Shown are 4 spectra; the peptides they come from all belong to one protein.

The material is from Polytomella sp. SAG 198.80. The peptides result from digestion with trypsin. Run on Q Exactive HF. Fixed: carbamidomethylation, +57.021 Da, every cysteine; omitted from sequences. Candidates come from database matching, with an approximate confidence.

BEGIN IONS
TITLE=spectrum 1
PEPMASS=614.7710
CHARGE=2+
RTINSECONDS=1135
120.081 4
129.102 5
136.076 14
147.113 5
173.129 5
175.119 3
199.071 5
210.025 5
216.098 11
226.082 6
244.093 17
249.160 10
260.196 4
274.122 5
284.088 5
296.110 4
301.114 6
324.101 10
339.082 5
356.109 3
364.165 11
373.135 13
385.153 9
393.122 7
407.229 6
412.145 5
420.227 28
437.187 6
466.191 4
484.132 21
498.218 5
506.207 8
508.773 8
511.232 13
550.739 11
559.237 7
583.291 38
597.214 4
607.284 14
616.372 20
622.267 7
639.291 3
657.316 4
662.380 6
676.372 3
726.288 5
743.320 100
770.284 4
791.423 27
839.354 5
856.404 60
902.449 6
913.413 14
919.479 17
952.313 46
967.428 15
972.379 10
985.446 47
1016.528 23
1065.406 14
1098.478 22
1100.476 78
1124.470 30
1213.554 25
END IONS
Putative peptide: NEEICYCLK (almost certain)
Ions assigned:
y1 147.113
y2 260.196
y3 420.227
y4 583.291
y5 743.320
y6 856.404
y7 985.446
b2 244.093
b3 373.135
y1-H2O 129.102
y5-NH3 726.288
y7-H2O 967.428
b2-H2O 226.082
b3-NH3 356.109
b7-NH3 952.313
b8-NH3 1065.406
a2 216.098
IC internal 274.122
CY internal 324.101
ICY internal 437.187
CYC internal 484.132
ICYC internal 597.214
Imm-Y 136.076

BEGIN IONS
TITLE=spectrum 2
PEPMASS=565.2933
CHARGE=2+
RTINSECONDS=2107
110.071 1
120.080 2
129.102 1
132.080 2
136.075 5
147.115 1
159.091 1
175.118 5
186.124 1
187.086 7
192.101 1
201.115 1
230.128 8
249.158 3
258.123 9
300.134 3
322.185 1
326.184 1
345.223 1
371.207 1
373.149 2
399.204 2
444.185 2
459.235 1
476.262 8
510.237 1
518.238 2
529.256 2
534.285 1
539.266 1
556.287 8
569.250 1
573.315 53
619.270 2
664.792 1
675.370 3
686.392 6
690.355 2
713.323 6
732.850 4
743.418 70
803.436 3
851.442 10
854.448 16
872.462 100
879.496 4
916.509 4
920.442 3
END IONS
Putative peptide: AWEGLPMAVR (almost certain)
Ions assigned:
y1 175.118
y3 345.223
y4 476.262
y5 573.315
y6 686.392
y7 743.418
y8 872.462
b2 258.123
b4 444.185
y4-NH3 459.235
y8-H2O 854.448
a2 230.128
precursor-H2O++ 556.287
PMA internal 300.134
WEG internal 373.149
GLPM internal 399.204
Imm-W 159.091

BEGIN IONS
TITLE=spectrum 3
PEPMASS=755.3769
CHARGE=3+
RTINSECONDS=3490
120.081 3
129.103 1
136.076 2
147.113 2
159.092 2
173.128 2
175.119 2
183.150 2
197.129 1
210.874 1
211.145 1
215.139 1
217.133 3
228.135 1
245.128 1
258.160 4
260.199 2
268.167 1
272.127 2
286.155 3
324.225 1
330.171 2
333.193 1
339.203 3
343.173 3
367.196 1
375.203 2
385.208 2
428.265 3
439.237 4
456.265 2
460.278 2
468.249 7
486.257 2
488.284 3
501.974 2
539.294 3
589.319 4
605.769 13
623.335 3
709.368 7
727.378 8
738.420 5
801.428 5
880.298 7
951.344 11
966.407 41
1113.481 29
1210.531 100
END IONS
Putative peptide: WVGLPSSITLPFGCCEEALK (almost certain)
Ions assigned:
y1 147.113
y2 260.199
y4 460.278
y5 589.319
y8 966.407
y9 1113.481
y10 1210.531
y10++ 605.769
b2 286.155
b3 343.173
b4 456.265
b7 727.378
y1-H2O 129.103
b7-H2O 709.368
a2 258.160
a4 428.265
LP-CO internal 183.150
IT-H2O internal 197.129
LP internal 211.145
IT internal 215.139
PF-CO internal 217.133
PF internal 245.128
GLP internal 268.167
PSS internal 272.127
LPSS internal 385.208
PSSIT internal 486.257
Imm-F 120.081
Imm-W 159.092

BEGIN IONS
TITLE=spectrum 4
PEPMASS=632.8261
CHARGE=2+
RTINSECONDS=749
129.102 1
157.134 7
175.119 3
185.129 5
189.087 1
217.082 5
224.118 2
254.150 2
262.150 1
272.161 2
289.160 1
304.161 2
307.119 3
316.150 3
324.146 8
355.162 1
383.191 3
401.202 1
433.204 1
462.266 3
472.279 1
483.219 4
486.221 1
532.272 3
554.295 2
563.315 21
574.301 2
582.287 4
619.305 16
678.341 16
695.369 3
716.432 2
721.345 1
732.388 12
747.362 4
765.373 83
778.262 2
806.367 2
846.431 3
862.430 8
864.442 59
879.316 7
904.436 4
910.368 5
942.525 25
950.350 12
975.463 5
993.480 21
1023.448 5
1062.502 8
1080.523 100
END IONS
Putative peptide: ALSEVSDTTVSR (almost certain)
Ions assigned:
y1 175.119
y2 262.150
y4 462.266
y5 563.315
y6 678.341
y7 765.373
y7++ 383.191
y8 864.442
y9 993.480
y10 1080.523
b2 185.129
b3 272.161
b4 401.202
b9 904.436
y7-H2O 747.362
y8-H2O 846.431
y9-H2O 975.463
y10-H2O 1062.502
b3-H2O 254.150
a2 157.134
SE-CO internal 189.087
SE internal 217.082
SEV internal 316.150

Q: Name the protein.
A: Alpha-glucan water dikinase phosphohistidine-like domain-containing protein (PPAR00522_LOCUS11336, A0A7S0UXT4, Polytomella parva).

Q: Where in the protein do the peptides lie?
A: NEEICYCLK (31-39), AWEGLPMAVR (40-49), ALSEVSDTTVSR (72-83), WVGLPSSITLPFGCCEEALK (332-351).

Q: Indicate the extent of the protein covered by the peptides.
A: 13%, that is 51 of 396 residues.